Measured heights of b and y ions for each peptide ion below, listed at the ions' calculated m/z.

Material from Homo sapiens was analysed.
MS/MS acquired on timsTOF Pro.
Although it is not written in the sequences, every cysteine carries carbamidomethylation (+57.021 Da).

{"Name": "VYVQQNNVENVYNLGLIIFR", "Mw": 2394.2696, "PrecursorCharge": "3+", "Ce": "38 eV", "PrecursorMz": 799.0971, "productMz": [263.14, 322.19, 362.21, 490.27, 548.36, 661.44, 718.46, 732.37, 831.55, 846.41, 945.48, 945.59, 1108.65, 1188.56, 1207.72, 1287.63, 1450.81], "abundance": [28, 68, 93, 30, 27, 73, 77, 100, 51, 55, 62, 55, 51, 26, 34, 59, 6], "ann": ["b_2", "y_2", "b_3", "b_4", "y_4", "y_5", "y_6", "b_6", "y_7", "b_7", "b_8", "y_8", "y_9", "b_10", "y_10", "b_11", "y_12"]}

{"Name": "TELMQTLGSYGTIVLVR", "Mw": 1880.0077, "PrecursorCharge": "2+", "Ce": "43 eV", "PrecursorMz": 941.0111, "productMz": [231.10, 344.18, 475.22, 486.34, 603.28, 704.33, 757.49, 874.43, 920.56, 961.47, 1007.59, 1064.61, 1124.53, 1177.69, 1181.55, 1278.74, 1406.80], "abundance": [46, 45, 26, 52, 42, 100, 88, 45, 47, 62, 5, 75, 70, 26, 5, 43, 13], "ann": ["b_2", "b_3", "b_4", "y_4", "b_5", "b_6", "y_7", "b_8", "y_8", "b_9", "y_9", "y_10", "b_10", "y_11", "b_11", "y_12", "y_13"]}

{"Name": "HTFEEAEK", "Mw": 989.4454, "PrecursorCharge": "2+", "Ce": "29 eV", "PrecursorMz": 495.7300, "productMz": [476.24, 605.28, 644.27, 715.30, 752.35, 844.35, 853.39], "abundance": [65, 74, 100, 33, 24, 38, 40], "ann": ["y_4", "y_5", "b_5", "b_6", "y_6", "b_7", "y_7"]}

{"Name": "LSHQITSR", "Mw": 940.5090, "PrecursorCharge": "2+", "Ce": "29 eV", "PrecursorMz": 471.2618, "productMz": [338.18, 363.20, 466.24, 476.28, 604.34, 680.37, 741.40, 828.43], "abundance": [83, 73, 75, 100, 54, 65, 60, 51], "ann": ["b_3", "y_3", "b_4", "y_4", "y_5", "b_6", "y_6", "y_7"]}

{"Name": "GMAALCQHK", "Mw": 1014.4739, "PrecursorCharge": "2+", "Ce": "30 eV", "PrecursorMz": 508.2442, "productMz": [284.17, 331.14, 412.23, 572.26, 685.35, 756.38, 827.42], "abundance": [63, 100, 81, 66, 83, 28, 95], "ann": ["y_2", "b_4", "y_3", "y_4", "y_5", "y_6", "y_7"]}

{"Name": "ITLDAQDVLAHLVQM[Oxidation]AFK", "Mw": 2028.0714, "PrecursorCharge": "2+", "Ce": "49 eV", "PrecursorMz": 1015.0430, "productMz": [365.22, 512.25, 514.29, 640.31, 642.35, 739.38, 757.37, 852.46, 856.44, 969.53, 989.52, 1040.56, 1060.56, 1173.64, 1389.77, 1586.84], "abundance": [100, 71, 42, 24, 67, 81, 48, 37, 54, 89, 52, 32, 60, 56, 43, 60], "ann": ["y_3", "y_4", "b_5", "y_5", "b_6", "y_6", "b_7", "y_7", "b_8", "b_9", "y_8", "b_10", "y_9", "y_10", "b_13", "y_14"]}